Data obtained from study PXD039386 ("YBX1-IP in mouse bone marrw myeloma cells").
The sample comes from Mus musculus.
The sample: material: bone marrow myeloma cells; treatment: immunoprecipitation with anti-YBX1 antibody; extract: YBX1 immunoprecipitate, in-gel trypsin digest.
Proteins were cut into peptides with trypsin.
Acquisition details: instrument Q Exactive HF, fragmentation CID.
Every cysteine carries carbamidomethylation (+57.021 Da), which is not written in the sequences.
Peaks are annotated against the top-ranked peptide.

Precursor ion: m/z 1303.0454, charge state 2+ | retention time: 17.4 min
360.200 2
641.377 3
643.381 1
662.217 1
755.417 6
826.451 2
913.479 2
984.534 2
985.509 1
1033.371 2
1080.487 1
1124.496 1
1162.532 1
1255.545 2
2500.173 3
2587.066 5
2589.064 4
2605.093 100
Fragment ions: y3 +GQR 360.20 | y6 +PLA 641.38 | y7 +N 755.42 | y8 +A 826.45 | y9 +S 913.48 | y10 +A 984.53 | y21²⁺ 1080.49 | b6 662.22 | b9 +QEN 1033.37 | p 2605.09
Matches:
1. NDESSEQENN[Deamidated]GEDATASANPLAGQR (0.70)
Measured neutral mass: 2604.076 Da